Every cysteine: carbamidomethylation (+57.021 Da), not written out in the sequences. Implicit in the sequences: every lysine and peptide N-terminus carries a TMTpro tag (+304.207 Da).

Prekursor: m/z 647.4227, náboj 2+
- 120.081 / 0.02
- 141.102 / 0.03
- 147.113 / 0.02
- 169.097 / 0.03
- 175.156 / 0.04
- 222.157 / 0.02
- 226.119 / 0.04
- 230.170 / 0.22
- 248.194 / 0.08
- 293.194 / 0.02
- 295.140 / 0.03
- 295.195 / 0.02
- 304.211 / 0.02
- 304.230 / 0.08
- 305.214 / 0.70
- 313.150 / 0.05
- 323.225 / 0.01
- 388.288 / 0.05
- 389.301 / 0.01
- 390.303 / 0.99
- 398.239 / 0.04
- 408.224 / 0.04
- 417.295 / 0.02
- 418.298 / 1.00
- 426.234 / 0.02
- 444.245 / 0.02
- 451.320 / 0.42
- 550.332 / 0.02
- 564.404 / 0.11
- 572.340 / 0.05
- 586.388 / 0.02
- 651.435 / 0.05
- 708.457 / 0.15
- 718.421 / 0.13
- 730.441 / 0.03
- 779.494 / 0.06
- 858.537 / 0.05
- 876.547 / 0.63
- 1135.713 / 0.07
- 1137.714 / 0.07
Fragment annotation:
141.10	int. PA-CO
169.10	int. PA
226.12	int. PAG
305.21	intact tag
313.15	int. PAGS
390.30	a1
418.30	b1
426.23	int. PAGSL
451.32	y1
564.40	y2
586.39	b3
651.44	y3
708.46	y4
730.44	b5
779.49	y5
858.54	y6-H2O
876.55	y6
Putative IDs: {"IPAGSLK": 0.99}
Modified residues: only the fixed ones
Monoisotopic mass: 1292.8313 Da
Explained intensity: 80%
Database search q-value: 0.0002
Protein: Secretogranin-2 (Scg2, P10362)
Residues: 571-577
Organism: Rattus norvegicus
Neutral mass: 1292.831 Da
Stretches of unproven order: none

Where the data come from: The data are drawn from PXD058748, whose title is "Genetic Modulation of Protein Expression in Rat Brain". The analysed material came from Rattus norvegicus. Sample details: material: whole brain. The protease used was trypsin. Precursors were fragmented using HCD; instrument: Orbitrap Fusion.